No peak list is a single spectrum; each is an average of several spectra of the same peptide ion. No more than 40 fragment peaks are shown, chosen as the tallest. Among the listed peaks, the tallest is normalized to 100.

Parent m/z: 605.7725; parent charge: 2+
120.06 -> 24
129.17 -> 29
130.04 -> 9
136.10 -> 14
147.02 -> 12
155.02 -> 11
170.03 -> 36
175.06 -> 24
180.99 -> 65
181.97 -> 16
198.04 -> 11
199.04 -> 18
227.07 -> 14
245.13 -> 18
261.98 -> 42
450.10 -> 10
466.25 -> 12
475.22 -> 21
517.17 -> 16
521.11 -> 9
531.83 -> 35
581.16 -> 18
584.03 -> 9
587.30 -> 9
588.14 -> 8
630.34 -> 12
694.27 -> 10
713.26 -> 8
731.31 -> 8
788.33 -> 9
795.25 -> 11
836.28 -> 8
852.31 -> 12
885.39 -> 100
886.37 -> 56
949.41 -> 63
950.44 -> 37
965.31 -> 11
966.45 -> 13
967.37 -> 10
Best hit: NM[Oxidation]PGTIMAM[Oxidation]GR, probability 0.75 or NM[Oxidation]PGTIM[Oxidation]AMGR, probability 0.20
These differ only in where the modification sits.
Annotation under the best match:
y9	949.41
b2	261.98
y9 isotope	950.44
y1	175.06
y9++	475.22
y5	581.16
b2-NH3	245.13
b5	517.17
y8	852.31
b6	630.34
y7	795.25
y4	450.10
y6	694.27

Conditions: Sample organism: Zea mays. Acquired with HCD fragmentation. The fragment scans are low resolution (about ±0.5 m/z).